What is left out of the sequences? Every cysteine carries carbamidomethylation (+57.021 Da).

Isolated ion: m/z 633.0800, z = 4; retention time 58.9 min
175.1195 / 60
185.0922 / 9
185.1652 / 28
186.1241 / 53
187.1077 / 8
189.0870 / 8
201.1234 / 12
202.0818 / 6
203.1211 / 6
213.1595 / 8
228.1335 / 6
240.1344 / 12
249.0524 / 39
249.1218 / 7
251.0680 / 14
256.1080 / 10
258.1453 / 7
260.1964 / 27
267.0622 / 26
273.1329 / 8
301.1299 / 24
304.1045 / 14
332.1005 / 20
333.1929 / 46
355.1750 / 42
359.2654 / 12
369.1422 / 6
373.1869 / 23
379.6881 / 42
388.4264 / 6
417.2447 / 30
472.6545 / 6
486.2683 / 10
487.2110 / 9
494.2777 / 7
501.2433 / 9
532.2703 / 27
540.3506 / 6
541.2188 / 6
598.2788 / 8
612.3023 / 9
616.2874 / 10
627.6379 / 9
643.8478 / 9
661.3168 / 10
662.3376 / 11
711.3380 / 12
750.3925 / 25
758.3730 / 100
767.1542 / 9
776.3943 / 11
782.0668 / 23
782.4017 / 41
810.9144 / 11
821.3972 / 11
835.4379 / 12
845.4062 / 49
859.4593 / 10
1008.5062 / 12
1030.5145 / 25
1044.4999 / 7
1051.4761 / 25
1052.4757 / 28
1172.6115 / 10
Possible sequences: {"GKSTEEARKELQAAGKSPEDLER": "90%"}
Mods: none | Molecular formula: C104H177N33O40 | Backbone bonds with an ion: 9 of 22 | Protein match: Glucose-6-phosphate isomerase (GPI, P06744) | Position in protein: 439-461 | Protein's organism: Homo sapiens | Precursor neutral mass: 2528.291 Da | Residues whose order the peaks leave open: G1-K2, S3-Q12, G15-K16, L21-E22
Peak assignments: 175.12 [y1]; 417.24 [y3]; 532.27 [y4]; 661.32 [y5]; 758.37 [y6]; 379.69 [y6(2+)]; 845.41 [y7]; 1030.51 [y9]; 1172.61 [y11]; 782.07 [y21(3+)]; 186.12 [b2]; 750.39 [b14(2+)]; 782.40 [y21(3+) isotope]

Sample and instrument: The sample under study is from Homo sapiens. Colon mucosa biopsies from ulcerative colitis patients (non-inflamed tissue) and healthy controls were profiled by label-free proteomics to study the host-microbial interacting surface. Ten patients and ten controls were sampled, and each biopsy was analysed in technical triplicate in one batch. Sample conditions: material: colon mucosa biopsy (sigmoid); clinical group: ulcerative colitis (non-inflamed tissue); method: nanoLC C18, Q Exactive Plus, positive DDA, label-free. Digested with trypsin. Dissociation method: HCD.